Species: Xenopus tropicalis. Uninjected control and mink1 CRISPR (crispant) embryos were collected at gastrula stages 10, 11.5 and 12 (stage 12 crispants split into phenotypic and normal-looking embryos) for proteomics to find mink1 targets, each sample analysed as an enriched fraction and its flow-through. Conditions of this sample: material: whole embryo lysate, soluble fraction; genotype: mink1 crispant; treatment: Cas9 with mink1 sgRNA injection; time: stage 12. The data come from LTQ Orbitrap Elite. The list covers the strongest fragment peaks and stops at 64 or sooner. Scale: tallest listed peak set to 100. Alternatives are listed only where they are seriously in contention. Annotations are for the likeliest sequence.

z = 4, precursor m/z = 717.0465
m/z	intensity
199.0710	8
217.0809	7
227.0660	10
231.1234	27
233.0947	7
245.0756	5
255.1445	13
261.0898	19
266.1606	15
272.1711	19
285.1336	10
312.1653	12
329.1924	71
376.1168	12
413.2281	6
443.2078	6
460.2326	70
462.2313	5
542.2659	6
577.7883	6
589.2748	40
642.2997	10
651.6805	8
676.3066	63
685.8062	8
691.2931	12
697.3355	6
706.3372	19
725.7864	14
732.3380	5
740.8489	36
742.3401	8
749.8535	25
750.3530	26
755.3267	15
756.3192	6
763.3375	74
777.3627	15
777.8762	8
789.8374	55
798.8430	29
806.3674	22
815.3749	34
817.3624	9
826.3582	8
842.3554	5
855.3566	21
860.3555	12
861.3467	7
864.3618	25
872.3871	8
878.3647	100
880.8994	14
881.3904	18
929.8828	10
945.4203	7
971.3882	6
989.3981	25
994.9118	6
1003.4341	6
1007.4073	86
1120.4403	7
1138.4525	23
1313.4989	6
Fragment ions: 272.1711 y2 +PR, 329.1924 y3 +G, 460.2326 y4 +M, 589.2748 y5 +E, 676.3066 y6 +S, 763.3375 y7 +S, 878.3647 y8 +D, 1007.4073 y9 +E, 1138.4525 y10 +M, 266.1606 b2 +KH, 413.2281 b3 +F, 542.2659 b4 +E, 691.2931 b12++, 755.3267 b14++ +GA, 798.8430 b15++ +S, 864.3618 b16++ +M, 929.8828 b17++ +M, 255.1445 y2-NH3, 312.1653 y3-NH3, 443.2078 y4-NH3, 860.3555 y8-H2O, 861.3467 y8-NH3, 989.3981 y9-H2O, 1120.4403 y10-H2O, 577.7883 b11-H3PO4++, 706.3372 b14-H3PO4++, 749.8535 b15-H3PO4++, 789.8374 b15-H2O++, 815.3749 b16-H3PO4++, 855.3566 b16-H2O++, 880.8994 b17-H3PO4++, 945.4203 b18-H3PO4++, 199.0710 internal SE-H2O, 217.0809 internal SE, 227.0660 internal ED-H2O, 233.0947 internal ME-CO, 245.0756 internal ED, 261.0898 internal ME, 285.1336 internal HF, 376.1168 internal MED, 750.3530 b15-H3PO4++ M+1, 881.3904 b17-H3PO4++ M+1
Assignment: KHFES(+79.97)TGRASAEGASMMEDSSEMGPR, probability 45% or KHFESTGRAS(+79.97)AEGASMMEDSSEMGPR, probability 40% or KHFEST(+79.97)GRASAEGASMMEDSSEMGPR, probability 15%
These differ only in where the modification sits.
Measured neutral mass: 2864.157 Da